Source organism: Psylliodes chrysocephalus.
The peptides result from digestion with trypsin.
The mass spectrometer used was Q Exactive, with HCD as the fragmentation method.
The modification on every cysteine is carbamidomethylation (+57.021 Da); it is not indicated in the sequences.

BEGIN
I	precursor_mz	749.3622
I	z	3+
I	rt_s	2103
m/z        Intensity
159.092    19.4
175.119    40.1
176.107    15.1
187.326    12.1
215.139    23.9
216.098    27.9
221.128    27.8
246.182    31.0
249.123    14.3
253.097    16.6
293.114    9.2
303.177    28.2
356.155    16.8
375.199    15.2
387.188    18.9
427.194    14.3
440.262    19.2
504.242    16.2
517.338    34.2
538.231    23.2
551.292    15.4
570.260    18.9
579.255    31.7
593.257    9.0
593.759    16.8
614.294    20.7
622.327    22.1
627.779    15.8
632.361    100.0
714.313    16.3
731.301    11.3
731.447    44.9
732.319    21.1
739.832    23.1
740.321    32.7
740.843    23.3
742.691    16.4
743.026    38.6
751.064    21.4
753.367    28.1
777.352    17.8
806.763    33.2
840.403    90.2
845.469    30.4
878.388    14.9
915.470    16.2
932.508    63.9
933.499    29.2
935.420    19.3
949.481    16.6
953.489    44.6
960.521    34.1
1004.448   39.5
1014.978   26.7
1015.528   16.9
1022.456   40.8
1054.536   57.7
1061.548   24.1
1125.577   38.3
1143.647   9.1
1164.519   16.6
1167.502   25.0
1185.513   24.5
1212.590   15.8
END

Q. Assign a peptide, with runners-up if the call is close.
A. FTEVHYTGSYESNVDTAVVK 0.99

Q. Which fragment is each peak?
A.
- a2, 221.128
- y2, 246.182
- b2, 249.123
- internal VDTA, 387.188
- y5, 517.338
- b10^2+, 593.257
- b5, 614.294
- y6, 632.361
- b6, 777.352
- y8, 845.469
- b7, 878.388
- y9-17, 915.470
- y9, 932.508
- b8, 935.420
- b9-18, 1004.448
- b9, 1022.456
- y10, 1061.548
- b10-18, 1167.502
- b10, 1185.513

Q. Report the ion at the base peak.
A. Assignment for m/z 632.361: y6, i.e. the last 6 residues (DTAVVK), charge 1+.

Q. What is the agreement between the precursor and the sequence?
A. Calculated m/z 749.3586 implies an error of +4.8 ppm.

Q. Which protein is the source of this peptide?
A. NTF2 domain-containing protein (PSYICH_LOCUS7055, A0A9P0G897), residues 1435 to 1454.